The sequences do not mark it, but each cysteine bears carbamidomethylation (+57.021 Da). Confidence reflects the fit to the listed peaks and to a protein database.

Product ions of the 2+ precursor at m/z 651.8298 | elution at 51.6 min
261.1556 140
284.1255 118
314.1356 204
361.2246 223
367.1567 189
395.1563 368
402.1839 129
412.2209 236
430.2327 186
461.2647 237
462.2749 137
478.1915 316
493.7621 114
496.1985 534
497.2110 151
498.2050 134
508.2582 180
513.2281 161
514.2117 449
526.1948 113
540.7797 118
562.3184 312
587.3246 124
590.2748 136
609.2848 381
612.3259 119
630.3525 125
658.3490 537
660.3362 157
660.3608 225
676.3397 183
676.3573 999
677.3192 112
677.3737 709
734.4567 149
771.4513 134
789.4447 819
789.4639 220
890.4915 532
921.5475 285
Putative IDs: {"[-17.0265]-QATETINTTVNK": "high, 99%"}
Molecular formula: C54H91N15O22; Cleavages seen: 7 of 11; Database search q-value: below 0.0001; Neutral mass: 1301.645 Da
Identified fragments: 676.3573: y6; 789.4447: y7; 658.3490: y6-H2O; 496.1985: b5-H2O; 890.4915: y8; 514.2117: b5; 609.2848: b6-H2O; 395.1563: b4-H2O; 562.3184: y5; 461.2647: y4; 261.1556: y2; 284.1255: b3

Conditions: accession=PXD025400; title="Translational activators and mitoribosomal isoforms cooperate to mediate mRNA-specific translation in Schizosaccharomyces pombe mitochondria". The sample material stems from Schizosaccharomyces pombe 927. The study identifies translational activators (Cbp7, Cbp8) and partners controlling Cytb and Cox1 synthesis in fission yeast mitochondria. cMyc-tagged Cbp7, Mrh5 and Ppr4 were immunoprecipitated from mitochondrial extracts, with an untagged wild type as control, and co-purifying proteins were identified by LC-MS/MS. Recorded for this sample: material: mitochondria; extract: anti-cMyc immunoprecipitate. The peptides come from proteins digested with trypsin. Instrument of acquisition: timsTOF Pro.